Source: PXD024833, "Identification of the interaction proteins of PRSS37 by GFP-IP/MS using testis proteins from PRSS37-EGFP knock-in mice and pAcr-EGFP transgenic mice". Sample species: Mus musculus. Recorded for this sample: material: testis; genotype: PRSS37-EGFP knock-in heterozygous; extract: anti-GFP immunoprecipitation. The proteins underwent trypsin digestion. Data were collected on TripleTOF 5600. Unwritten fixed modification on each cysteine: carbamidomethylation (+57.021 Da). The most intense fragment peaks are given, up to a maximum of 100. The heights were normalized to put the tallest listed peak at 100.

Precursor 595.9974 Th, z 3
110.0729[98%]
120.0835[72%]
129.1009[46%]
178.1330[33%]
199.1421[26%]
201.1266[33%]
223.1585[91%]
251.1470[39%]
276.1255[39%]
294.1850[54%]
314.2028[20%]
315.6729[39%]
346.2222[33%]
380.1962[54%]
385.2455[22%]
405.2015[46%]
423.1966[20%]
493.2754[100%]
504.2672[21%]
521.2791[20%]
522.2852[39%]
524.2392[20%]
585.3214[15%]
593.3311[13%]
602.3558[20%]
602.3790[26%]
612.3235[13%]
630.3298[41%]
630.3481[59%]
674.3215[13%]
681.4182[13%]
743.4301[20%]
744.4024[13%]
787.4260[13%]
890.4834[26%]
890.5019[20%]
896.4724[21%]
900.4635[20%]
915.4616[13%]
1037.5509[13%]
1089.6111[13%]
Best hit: HILEHIFFQVVEFK
Chance of being right: 0.99
Lower-ranked matches: none close
PTMs: none
Precursor error: +5.0 ppm
Matched intensity: 57%
Source protein: Intraflagellar transport protein 52 homolog (Ift52, Q62559)
Residues: 406-419
Residues the ladder does not order: H1-I2, L3-E4, Q9-V10, V11-E12, F13-K14
Interpreted peaks: 294.1850 (y2), 522.2852 (y4), 896.4724 (y7), 251.1470 (b2), 493.2754 (b4), 630.3298 (b5), 315.6729 (b5²⁺), 743.4301 (b6), 890.4834 (b7), 1037.5509 (b8), 129.1009 (y1-H2O), 346.2222 (b3-H2O), 612.3235 (b5-H2O), 223.1585 (a2), 199.1421 (int. VV), 110.0729 (immonium H), 120.0835 (immonium F)